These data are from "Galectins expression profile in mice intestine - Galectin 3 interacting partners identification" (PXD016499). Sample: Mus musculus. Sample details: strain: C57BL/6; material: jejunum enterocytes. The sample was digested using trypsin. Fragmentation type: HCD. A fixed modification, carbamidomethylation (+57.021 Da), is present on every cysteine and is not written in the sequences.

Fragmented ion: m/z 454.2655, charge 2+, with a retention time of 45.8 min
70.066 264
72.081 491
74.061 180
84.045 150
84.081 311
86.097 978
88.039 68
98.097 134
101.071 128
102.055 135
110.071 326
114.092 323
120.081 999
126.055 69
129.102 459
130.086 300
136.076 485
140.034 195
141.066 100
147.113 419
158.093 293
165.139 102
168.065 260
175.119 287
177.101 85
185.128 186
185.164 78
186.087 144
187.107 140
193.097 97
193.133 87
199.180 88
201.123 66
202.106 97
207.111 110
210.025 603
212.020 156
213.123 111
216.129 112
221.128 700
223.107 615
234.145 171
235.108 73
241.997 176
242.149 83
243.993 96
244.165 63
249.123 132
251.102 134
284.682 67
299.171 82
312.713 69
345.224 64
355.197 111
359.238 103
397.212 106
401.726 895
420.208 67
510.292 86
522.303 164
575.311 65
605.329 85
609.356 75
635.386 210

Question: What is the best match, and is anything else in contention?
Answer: NALVIYSK 99%

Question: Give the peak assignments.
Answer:
86.097,imm(L/I)
72.081,imm(V)
136.076,imm(Y)
129.102,y1-H2O
147.113,y1
84.081,imm(K-NH3)
130.086,y1-NH3
158.093,a2
234.145,y2
186.087,b2
397.212,y3
510.292,y4
299.171,b3
609.356,y5